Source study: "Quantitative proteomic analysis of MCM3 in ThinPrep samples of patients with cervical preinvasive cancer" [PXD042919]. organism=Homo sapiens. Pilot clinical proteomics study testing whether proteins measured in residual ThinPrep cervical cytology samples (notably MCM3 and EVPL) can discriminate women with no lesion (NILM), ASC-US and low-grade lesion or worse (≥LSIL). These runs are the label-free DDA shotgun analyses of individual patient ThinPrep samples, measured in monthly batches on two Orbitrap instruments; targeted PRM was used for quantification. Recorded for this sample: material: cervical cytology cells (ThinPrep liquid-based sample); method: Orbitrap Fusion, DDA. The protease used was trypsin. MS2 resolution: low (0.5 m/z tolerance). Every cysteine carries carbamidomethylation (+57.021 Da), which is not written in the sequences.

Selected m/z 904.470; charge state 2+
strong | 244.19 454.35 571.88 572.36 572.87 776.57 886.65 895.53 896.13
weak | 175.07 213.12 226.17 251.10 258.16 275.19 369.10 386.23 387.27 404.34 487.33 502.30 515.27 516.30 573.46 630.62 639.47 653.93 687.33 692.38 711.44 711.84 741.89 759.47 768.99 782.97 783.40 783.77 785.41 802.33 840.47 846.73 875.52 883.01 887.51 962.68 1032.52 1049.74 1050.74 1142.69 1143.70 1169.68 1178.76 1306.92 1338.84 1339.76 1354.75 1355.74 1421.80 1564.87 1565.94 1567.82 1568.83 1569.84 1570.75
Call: TGVEDKESWHGKPLPK (99%)
Modifications: none | Elemental formula: C81H126N22O25 | Calculated monoisotopic mass: 1806.9264 Da | Neutral mass: 1806.925 Da | Cleavage: one end was not made by the enzyme
Peak annotations:
y(2)-H2O	226.17
y(2)	244.19
b(3)	258.16
b(4)	387.27
y(4)	454.35
b(5)	502.30
y(6)	639.47
y(11) 2+	653.93
y(12) 2+	711.44
b(7)	759.47
y(7)	776.57
b(14) 2+	782.97
p-H2O 2+	895.53
y(8)	962.68
b(9)	1032.52
y(9)	1049.74
y(9) isotope	1050.74
b(10)	1169.68
y(10)	1178.76
y(11)	1306.92
b(12)	1354.75
b(12) isotope	1355.74
y(12)	1421.80
b(14)	1564.87
b(14) isotope	1565.94